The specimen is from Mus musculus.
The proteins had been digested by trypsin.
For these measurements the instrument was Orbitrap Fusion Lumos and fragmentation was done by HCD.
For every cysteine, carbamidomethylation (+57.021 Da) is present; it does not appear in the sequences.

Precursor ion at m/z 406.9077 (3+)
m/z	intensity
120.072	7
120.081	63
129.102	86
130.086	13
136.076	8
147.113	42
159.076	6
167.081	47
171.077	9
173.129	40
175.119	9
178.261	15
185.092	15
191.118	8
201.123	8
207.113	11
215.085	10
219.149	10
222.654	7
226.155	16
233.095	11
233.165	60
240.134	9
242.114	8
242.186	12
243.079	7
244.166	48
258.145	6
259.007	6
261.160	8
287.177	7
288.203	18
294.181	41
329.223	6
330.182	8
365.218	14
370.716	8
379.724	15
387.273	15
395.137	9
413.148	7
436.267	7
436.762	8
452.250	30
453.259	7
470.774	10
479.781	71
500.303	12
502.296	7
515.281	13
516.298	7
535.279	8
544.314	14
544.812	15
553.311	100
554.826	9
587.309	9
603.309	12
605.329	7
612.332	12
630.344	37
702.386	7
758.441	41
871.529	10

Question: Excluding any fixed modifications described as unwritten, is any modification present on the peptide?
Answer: None.

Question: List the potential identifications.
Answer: LFSLKEEKPK
Certainty: 99%

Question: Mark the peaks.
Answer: [(120.081, "imm. F"), (129.102, "y_1-H2O"), (130.086, "y_1-NH3"), (147.113, "y_1"), (173.129, "int SL-CO"), (201.123, "int SL"), (226.155, "y_2-H2O"), (233.165, "a_2"), (240.134, "int KE-H2O"), (242.186, "int LK"), (244.166, "y_2"), (258.145, "int KE"), (261.160, "b_2"), (330.182, "b_3-H2O"), (370.716, "y_6-H2O²⁺"), (379.724, "y_6²⁺"), (436.267, "y_7²⁺"), (470.774, "y_8-H2O²⁺"), (479.781, "y_8²⁺"), (515.281, "int KEEK"), (544.314, "y_9-H2O²⁺"), (544.812, "y_9-H2O²⁺+i"), (553.311, "y_9²⁺"), (612.332, "y_5-H2O"), (630.344, "y_5"), (758.441, "y_6"), (871.529, "y_7")]

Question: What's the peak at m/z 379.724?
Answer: At m/z 379.724: y_6²⁺, corresponding to the last 6 residues (KEEKPK), charge 2+.

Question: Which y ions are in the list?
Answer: y1, y2, y5, y6, y7, y8 and y9.

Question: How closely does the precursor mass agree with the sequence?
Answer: Compared with the calculated m/z (406.9079), the error amounts to -0.6 ppm.